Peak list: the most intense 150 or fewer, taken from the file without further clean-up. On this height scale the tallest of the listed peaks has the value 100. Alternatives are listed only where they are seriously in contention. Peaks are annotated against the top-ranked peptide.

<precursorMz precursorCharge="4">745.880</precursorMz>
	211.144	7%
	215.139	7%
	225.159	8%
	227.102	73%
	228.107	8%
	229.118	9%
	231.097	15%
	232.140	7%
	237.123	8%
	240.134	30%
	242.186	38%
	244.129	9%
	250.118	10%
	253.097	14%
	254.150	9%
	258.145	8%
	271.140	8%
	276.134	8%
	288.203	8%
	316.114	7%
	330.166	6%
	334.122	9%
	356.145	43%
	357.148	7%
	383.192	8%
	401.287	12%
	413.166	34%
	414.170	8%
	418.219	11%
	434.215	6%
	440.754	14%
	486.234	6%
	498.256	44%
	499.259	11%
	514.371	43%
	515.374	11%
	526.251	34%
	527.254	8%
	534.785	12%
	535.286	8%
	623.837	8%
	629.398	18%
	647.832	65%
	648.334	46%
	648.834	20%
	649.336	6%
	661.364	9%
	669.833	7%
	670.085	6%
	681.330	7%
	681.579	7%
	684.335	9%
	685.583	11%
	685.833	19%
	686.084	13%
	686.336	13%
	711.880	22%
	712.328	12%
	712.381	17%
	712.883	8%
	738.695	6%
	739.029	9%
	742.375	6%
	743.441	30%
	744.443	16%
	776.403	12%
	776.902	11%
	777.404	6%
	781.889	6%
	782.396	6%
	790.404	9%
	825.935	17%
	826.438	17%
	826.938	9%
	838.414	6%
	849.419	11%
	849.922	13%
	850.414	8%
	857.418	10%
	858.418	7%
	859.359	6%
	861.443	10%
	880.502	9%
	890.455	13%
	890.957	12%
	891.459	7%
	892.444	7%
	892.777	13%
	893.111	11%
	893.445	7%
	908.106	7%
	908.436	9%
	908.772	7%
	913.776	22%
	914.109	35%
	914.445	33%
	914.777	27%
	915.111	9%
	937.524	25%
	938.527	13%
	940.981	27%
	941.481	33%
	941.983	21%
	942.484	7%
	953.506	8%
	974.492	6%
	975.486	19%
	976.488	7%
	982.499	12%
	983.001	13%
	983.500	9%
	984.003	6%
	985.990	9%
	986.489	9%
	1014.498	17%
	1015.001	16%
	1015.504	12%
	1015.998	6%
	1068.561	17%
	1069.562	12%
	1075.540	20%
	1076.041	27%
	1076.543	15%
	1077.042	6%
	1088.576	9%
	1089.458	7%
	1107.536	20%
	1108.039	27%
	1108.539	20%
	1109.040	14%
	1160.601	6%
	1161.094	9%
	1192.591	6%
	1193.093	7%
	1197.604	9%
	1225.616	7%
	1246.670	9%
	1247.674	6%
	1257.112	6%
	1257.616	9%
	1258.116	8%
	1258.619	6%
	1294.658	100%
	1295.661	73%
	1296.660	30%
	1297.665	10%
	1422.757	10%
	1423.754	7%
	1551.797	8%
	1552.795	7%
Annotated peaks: 288.203 [y2 +IR]; 401.287 [y3 +L]; 514.371 [y4 +I]; 629.398 [y5 +D]; 743.441 [y6 +N]; 880.502 [y7 +H]; 440.754 [y7^2]; 937.524 [y8 +G]; 1068.561 [y9 +M]; 534.785 [y9^2]; 1197.604 [y10 +E]; 1294.658 [y11 +P]; 647.832 [y11^2]; 1422.757 [y12 +K]; 711.880 [y12^2]; 1551.797 [y13 +E]; 776.403 [y13^2]; 825.935 [y14^2 +V]; 890.455 [y15^2 +E]; 940.981 [y16^2 +T]; 1014.498 [y17^2 +M(ox)]; 1107.536 [y18^2 +W]; 738.695 [y18^3]; 1192.591 [y20^2 +GI]; 1257.112 [y21^2 +E]; 838.414 [y21^3]; 913.776 [y23^3 +PE]; 685.583 [y23^4]; 242.186 [b2 +LK]; 953.506 [b8]; 892.444 [b15^2]; 982.499 [y17-CH4SO^2]; 1075.540 [y18-CH4SO^2]; 225.159 [b2-NH3]; 227.102 [int(PE)]; 229.118 [int(EV)]; 231.097 [int(TE)]; 240.134 [int(EK-H2O)]; 258.145 [int(EK)]; 316.114 [int(EEG)]; 330.166 [int(TEV)]; 334.122 [int(WM(ox))]; 356.145 [int(PEE)]; 413.166 [int(PEEG)]; 486.234 [int(EGIW)]; 526.251 [int(PEEGI)]; 712.328 [int(PEEGIW)]; 228.107 [int(PE)+i]; 357.148 [int(PEE)+i]; 414.170 [int(PEEG)+i]; 515.374 [y4+i]; 527.254 [int(PEEGI)+i]; 535.286 [y9^2+i]; 648.334 [y11^2+i]; 648.834 [y11^2+2i]; 649.336 [y11^2+3i]; 685.833 [y23^4+i]; 686.084 [y23^4+2i]; 686.336 [y23^4+3i]; 712.381 [y12^2+i]; 712.883 [y12^2+2i]; 739.029 [y18^3+i]; 744.443 [y6+i]; 776.902 [y13^2+i]; 777.404 [y13^2+2i]; 826.438 [y14^2+i]; 826.938 [y14^2+2i]; 890.957 [y15^2+i]; 891.459 [y15^2+2i]; 914.109 [y23^3+i]; 914.445 [y23^3+2i]; 914.777 [y23^3+3i]; 938.527 [y8+i]; 941.481 [y16^2+i]; 941.983 [y16^2+2i]; 942.484 [y16^2+3i]; 983.001 [y17-CH4SO^2+i]; 983.500 [y17-CH4SO^2+2i]; 984.003 [y17-CH4SO^2+3i]; 1015.001 [y17^2+i]; 1015.504 [y17^2+2i]; 1015.998 [y17^2+3i]; 1069.562 [y9+i]; 1076.041 [y18-CH4SO^2+i]; 1076.543 [y18-CH4SO^2+2i]; 1077.042 [y18-CH4SO^2+3i]; 1108.039 [y18^2+i]; 1108.539 [y18^2+2i]; 1109.040 [y18^2+3i]; 1193.093 [y20^2+i]; 1257.616 [y21^2+i]; 1258.116 [y21^2+2i]; 1258.619 [y21^2+3i]; 1295.661 [y11+i]; 1296.660 [y11+2i]; 1297.665 [y11+3i]; 1423.754 [y12+i]; 1552.795 [y13+i]
Rank 1: LKPEEGIWM(ox)TEVEKPEMGHNDILIR
Estimated confidence: firm, 99%
Modified residues: oxidation on M9
Calculated mass: 2979.4834 Da
Observed mass: 2979.491 Da

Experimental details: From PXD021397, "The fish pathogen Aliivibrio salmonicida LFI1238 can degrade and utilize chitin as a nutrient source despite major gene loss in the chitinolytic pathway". Organism of origin: Aliivibrio salmonicida LFI1238. The sample: strain: LFI1238; medium: minimal medium with 1% beta-chitin as sole carbon source; time: mid-exponential phase. Protein digestion was performed with trypsin. Spectra were acquired by HCD fragmentation; the instrument was Q Exactive.